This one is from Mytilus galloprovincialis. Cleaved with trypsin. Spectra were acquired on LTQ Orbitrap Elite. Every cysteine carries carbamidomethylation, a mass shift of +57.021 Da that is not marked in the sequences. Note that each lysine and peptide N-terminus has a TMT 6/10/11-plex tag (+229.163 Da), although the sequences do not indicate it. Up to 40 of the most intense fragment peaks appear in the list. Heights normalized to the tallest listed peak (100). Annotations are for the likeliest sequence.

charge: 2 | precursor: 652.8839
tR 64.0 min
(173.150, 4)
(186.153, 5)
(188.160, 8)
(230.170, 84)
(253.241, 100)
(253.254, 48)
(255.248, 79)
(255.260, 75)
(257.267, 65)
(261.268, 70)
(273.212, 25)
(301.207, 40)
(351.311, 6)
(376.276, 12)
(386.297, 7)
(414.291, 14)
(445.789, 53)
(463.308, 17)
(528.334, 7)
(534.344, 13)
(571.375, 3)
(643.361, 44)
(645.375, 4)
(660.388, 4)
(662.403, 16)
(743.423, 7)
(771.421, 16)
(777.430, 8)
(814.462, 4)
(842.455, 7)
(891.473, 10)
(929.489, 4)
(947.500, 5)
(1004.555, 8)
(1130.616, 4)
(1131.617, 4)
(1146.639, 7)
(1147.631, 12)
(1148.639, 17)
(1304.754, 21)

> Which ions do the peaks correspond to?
{"376.276": "y(1) +K", "463.308": "y(2) +S", "534.344": "y(3) +A", "662.403": "y(4) +Q", "777.430": "y(5) +D", "891.473": "y(6) +N", "1004.555": "y(7) +L", "301.207": "b(1) +A", "414.291": "b(2) +L", "528.334": "b(3) +N", "643.361": "b(4) +D", "771.421": "b(5) +Q", "842.455": "b(6) +A", "929.489": "b(7) +S", "645.375": "y(4)-NH3", "273.212": "a(1)", "386.297": "a(2)", "743.423": "a(5)", "814.462": "a(6)", "1304.754": "prec", "230.170": "whole tag"}

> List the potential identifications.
{"ALNDQASK": 0.99}